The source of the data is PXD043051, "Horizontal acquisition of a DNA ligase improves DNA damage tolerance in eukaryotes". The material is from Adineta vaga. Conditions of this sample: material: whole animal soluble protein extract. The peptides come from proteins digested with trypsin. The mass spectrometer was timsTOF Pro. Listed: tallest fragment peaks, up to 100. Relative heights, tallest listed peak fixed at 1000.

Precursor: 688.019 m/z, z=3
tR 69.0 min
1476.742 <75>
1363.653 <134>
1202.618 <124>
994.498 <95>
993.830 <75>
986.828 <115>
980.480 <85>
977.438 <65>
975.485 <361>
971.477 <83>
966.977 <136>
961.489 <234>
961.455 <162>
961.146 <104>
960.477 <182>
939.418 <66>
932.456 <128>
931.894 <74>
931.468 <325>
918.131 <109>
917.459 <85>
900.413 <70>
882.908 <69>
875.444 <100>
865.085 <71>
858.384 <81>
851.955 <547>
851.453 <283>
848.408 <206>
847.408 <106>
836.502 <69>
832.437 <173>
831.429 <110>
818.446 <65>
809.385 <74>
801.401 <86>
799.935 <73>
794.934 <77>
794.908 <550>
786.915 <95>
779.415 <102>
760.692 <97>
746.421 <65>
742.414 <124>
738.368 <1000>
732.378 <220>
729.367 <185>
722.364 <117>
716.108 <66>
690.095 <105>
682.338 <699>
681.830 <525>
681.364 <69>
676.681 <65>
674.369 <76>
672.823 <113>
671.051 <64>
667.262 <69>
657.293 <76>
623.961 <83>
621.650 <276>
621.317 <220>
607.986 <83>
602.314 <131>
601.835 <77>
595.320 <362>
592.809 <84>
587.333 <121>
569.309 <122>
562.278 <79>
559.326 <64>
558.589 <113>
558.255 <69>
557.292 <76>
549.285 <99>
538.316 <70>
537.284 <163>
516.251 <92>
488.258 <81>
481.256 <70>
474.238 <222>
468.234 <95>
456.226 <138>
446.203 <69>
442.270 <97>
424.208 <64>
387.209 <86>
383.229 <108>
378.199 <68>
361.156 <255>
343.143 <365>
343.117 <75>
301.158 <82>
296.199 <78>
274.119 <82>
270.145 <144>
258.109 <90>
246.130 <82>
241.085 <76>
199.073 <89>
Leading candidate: VSC[Propionamide]LLLC[Carbamidomethyl]EIIDHPDHVK
Certainty: 0.70
Other contenders: -
Precursor neutral mass: 2061.035 Da
Peak assignments: y5 at 595.32 | y6 at 732.38 | y7 at 847.41 | y7²⁺ at 424.21 | y8 at 960.48 | y9²⁺ at 537.28 | y10 at 1202.62 | y11²⁺ at 681.83 | y12²⁺ at 738.37 | y13²⁺ at 794.91 | y14²⁺ at 851.45 | b3 at 361.16 | b4 at 474.24 | b5 at 587.33 | y10-H2O²⁺ at 592.81 | y11-H2O²⁺ at 672.82 | y12-H2O²⁺ at 729.37 | b3-H2O at 343.14 | b4-H2O at 456.23 | b5-H2O at 569.31 | b8-H2O at 971.48 | a5 at 559.33 | prec-NH3³⁺ at 682.34 | int LLC[Carbamidomethyl] at 387.21 | int LLC[Carbamidomethyl]E at 516.25 | y14²⁺ M+1 at 851.96